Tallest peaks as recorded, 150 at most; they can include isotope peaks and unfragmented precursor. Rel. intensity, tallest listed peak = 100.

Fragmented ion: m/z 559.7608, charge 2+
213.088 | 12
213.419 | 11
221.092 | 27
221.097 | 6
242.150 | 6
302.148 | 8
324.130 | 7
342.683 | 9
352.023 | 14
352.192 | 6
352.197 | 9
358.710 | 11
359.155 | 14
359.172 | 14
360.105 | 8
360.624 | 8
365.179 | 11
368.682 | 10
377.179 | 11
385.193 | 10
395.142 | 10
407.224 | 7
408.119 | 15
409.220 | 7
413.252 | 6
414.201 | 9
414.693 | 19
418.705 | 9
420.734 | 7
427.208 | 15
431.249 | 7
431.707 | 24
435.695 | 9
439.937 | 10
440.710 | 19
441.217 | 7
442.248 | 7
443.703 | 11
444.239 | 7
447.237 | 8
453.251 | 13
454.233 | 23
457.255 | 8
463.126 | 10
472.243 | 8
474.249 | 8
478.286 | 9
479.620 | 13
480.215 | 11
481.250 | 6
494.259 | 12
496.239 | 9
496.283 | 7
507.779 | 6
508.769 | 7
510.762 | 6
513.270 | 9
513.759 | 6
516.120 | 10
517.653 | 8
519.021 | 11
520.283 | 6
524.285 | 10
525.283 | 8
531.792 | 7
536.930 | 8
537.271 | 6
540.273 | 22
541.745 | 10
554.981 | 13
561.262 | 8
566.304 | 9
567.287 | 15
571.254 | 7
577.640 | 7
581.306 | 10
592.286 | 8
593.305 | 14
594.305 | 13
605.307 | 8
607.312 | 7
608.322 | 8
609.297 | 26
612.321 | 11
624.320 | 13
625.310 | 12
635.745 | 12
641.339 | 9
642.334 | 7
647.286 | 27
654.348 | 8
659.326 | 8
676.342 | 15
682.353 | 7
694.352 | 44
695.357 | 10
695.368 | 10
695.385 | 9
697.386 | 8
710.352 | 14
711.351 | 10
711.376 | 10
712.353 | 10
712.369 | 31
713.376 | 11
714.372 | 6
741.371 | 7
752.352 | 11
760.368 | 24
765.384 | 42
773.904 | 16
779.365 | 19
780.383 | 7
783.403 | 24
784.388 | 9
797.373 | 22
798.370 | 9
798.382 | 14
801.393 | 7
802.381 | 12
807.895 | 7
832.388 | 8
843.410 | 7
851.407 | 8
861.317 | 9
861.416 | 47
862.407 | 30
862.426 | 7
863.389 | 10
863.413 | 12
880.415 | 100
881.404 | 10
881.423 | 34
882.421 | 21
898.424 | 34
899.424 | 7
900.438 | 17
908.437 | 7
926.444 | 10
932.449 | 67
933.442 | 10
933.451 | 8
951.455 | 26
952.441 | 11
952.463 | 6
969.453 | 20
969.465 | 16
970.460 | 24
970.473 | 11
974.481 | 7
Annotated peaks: 221.09 y2, 352.20 internal-TLH, 359.16 b4, 440.71 b9-H2O^2, 454.23 b5-H2O, 472.24 b5, 581.31 a6, 609.30 b6, 647.29 y6, 682.35 a7, 710.35 b7, 711.35 b7 isotope, 760.37 y7, 779.37 b8-H2O, 797.37 b8, 798.37 b8 isotope, 798.38 b8 isotope, 843.41 y8-H2O, 861.42 y8, 862.43 y8 isotope, 880.42 b9-H2O, 881.42 b9-H2O isotope, 882.42 b9-H2O 2nd isotope, 898.42 b9, 899.42 b9 isotope, 932.45 y9, 933.45 y9 isotope, 951.46 b10-H2O, 952.46 b10-H2O isotope, 969.47 b10, 970.47 b10 isotope
Ranked matches: {"DAATLHTSTAM": "99%"}
Calculated mass: 1117.5074 Da
Share of listed intensity explained: 34%
Backbone bonds with an ion: 9 of 10
Residues the ladder does not order: D1-A2

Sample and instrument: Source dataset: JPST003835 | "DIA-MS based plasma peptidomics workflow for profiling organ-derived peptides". Sample: Mus musculus. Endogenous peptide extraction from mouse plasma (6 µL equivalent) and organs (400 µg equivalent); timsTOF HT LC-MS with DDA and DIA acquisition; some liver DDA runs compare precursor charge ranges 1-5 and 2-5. Conditions of this sample: material: plasma; extract: endogenous peptide extract. Which protease was used? None; the peptides were measured undigested. Acquired on timsTOF HT.